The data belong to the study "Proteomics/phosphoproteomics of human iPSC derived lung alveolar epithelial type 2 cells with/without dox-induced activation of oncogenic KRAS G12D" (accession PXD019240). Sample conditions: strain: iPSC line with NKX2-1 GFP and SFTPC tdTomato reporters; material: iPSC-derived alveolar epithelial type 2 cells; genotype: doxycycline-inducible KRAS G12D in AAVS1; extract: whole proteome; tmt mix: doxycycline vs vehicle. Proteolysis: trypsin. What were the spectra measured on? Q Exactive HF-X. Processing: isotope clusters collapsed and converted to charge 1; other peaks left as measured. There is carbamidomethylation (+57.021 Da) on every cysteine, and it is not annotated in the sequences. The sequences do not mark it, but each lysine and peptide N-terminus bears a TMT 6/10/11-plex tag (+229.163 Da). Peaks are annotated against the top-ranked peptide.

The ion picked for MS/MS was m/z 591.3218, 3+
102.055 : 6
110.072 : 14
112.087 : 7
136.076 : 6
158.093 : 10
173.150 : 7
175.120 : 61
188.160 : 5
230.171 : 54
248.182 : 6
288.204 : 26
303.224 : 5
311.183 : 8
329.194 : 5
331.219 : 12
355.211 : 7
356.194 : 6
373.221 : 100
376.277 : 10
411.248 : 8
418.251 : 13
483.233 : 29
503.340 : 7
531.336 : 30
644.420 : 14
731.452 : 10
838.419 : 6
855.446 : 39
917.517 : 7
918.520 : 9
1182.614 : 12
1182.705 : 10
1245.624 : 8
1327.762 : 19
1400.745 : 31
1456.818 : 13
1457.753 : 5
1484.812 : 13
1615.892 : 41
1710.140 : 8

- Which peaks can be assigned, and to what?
  175.120 [y1], 373.221 [y3], 855.446 [y8], 331.219 [b1], 418.251 [b2], 531.336 [b3], 644.420 [b4], 731.452 [b5], 917.517 [b7], 158.093 [y1-NH3], 355.211 [y3-H2O], 356.194 [y3-NH3], 838.419 [y8-NH3], 303.224 [a1], 503.340 [a3], 311.183 [int. GPR], 112.087 [imm(R-NH3)], 230.171 [whole tag]

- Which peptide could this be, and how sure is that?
  TSLLSADGGPRDPTR - 99%

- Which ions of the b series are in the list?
  b1, b2, b3, b4, b5 and b7.

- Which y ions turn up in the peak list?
  y1, y3 and y8.

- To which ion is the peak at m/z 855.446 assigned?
  m/z 855.446 represents y8, namely the last 8 residues (GGPRDPTR), charge 1+.

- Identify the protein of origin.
  Suppressor APC domain-containing protein 2 (SAPCD2, Q86UD0), residues 93 to 107.